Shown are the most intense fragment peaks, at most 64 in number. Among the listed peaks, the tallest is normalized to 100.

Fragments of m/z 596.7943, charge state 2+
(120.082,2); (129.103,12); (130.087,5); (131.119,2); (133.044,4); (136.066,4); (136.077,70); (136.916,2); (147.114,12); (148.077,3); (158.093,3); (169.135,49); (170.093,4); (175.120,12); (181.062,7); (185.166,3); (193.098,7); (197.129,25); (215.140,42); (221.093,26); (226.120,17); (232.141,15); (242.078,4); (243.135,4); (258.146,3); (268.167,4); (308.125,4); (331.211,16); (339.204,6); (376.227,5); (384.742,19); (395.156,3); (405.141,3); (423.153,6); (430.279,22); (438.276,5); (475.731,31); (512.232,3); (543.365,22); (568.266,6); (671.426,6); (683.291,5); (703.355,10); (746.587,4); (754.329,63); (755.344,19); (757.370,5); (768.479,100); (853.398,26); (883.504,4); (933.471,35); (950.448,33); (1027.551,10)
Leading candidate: ELPVADEYEK (99%)
Modifications: none; Molecular formula: C53H81N11O20; Calculated monoisotopic mass: 1191.5659 Da; Bond coverage: 6 of 9; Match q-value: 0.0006; Neutral mass: 1191.574 Da
Interpreted peaks:
- y1-H2O, 129.103
- y1-NH3, 130.087
- imm(Y), 136.077
- y1, 147.114
- a2, 215.140
- b2, 243.135
- y2-H2O, 258.146
- PVA internal, 268.167
- y8++, 475.731
- y4, 568.266
- y5, 683.291
- y6, 754.329
- y7, 853.398
- y8, 950.448

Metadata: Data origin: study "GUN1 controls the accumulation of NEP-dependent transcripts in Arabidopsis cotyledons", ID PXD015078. The sample is from Arabidopsis thaliana. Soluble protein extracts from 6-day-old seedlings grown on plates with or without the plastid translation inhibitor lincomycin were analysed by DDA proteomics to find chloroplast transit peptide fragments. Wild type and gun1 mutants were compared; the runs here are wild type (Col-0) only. Sample details: strain: Col-0; genotype: wild type; material: seedlings (cotyledons); treatment: lincomycin; time: 6 days after sowing; extract: soluble protein fraction. The protease here was trypsin. Spectra from Q Exactive.